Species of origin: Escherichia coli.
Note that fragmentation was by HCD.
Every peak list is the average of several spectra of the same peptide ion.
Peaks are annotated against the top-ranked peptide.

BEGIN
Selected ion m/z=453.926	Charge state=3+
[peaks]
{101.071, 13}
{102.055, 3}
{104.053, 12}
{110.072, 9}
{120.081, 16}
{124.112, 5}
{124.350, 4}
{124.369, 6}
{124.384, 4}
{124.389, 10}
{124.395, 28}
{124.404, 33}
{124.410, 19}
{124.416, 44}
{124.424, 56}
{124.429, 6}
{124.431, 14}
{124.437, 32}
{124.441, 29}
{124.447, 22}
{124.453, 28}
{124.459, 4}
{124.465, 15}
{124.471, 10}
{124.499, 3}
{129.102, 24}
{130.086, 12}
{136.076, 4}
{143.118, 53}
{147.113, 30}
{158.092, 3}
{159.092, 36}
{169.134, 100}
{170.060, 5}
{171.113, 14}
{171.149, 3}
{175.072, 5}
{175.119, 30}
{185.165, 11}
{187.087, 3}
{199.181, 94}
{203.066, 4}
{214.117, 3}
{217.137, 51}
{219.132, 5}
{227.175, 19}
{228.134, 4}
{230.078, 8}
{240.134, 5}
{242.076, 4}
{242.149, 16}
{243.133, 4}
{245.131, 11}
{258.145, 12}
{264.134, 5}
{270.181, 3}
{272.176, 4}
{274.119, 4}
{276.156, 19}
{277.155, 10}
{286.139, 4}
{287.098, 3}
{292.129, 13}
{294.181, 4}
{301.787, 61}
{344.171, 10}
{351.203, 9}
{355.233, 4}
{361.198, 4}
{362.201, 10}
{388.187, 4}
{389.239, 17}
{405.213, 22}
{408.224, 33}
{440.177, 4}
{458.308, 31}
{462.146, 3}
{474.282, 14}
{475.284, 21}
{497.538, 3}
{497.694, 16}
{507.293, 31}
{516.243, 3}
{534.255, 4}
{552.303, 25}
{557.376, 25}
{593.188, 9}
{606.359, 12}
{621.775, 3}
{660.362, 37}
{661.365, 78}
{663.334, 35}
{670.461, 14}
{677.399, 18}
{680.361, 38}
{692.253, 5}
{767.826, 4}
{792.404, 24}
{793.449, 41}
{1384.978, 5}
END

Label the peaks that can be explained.
y1 +K: 147.113
y2 +F: 294.181
y3 +G: 351.203
y4 +G: 408.224
y5 +V: 507.293
y6 +V: 606.359
y7 +A: 677.399
b2 +GL: 171.113
y1-H2O: 129.102
y1-NH3: 130.086
y2-NH3: 277.155
a2: 143.118
imm F: 120.081

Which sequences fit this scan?
GLLNDGLAVVGGFK, probability 99%

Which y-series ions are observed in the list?
y1, y2, y3, y4, y5, y6 and y7.

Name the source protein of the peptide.
Uncharacterized protein YqeB (yqeB, Q46808), residues 479 to 492.